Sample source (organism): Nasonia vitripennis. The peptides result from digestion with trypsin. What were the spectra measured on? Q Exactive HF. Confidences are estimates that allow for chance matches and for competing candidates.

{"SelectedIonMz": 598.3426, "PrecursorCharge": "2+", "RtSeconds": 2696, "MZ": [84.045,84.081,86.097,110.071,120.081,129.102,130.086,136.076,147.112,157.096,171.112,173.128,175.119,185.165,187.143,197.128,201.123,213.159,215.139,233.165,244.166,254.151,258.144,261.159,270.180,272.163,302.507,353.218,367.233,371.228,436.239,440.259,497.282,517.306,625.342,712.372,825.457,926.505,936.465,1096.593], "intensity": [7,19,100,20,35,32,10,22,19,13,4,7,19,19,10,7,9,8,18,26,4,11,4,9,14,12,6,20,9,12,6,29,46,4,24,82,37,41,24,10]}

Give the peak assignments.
[(175.119, "y1"), (440.259, "y4"), (497.282, "y5"), (625.342, "y6"), (712.372, "y7"), (825.457, "y8"), (926.505, "y9"), (157.096, "b2"), (270.180, "b3"), (371.228, "b4"), (353.218, "b4-H2O"), (129.102, "a2"), (171.112, "int. GL"), (173.128, "int. LS-CO"), (187.143, "int. LT-CO"), (197.128, "int. LT-H2O"), (201.123, "int. LS"), (215.139, "int. LT"), (84.045, "Imm-Q-NH3"), (86.097, "Imm-L/I")]

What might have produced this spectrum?
1. VGLTLSQGPPAR (confident, 99%)

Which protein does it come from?
Aminomethyltransferase (A0A7M7G630), residues 416 to 427.

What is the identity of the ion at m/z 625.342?
m/z 625.342 corresponds to y6, i.e. the last 6 residues (QGPPAR), charge 1+.

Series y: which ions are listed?
y1, y4, y5, y6, y7, y8 and y9.